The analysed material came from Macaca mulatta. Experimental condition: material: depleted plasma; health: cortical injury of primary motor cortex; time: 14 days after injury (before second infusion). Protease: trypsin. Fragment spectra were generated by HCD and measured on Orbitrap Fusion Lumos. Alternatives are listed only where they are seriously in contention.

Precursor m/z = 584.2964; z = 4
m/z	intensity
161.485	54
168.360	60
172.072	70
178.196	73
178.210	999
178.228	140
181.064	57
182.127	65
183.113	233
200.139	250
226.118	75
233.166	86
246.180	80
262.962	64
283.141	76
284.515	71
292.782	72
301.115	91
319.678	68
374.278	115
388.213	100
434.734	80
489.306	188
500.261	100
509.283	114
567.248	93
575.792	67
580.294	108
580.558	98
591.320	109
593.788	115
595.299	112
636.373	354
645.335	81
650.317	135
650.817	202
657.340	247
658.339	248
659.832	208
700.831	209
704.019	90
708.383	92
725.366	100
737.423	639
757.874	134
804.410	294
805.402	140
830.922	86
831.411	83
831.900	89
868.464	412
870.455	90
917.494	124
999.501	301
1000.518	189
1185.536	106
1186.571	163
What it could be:
1. QVGNKFFLTNGEMMTFDKVK (very strong, 99%)
Molecular formula: C105H164N26O30S2; Calculated monoisotopic mass: 2333.1548 Da; Error: +0.7 ppm; Explained intensity: 50%; Measured neutral mass: 2333.156 Da
Peak assignments: 172.07 [int GN] | 200.14 [a2] | 246.18 [y2] | 301.12 [int NGE] | 374.28 [y3] | 434.73 [y7++] | 489.31 [y4] | 500.26 [y8++] | 509.28 [b5-H2O] | 595.30 [b11-NH3++] | 636.37 [y5] | 650.32 [y11++] | 650.82 [y11++ 13C] | 657.34 [b6-NH3] | 659.83 [b12-NH3++] | 700.83 [y12++] | 737.42 [y6] | 804.41 [b7-NH3] | 830.92 [y14++] | 868.46 [y7] | 917.49 [b8-NH3] | 999.50 [y8]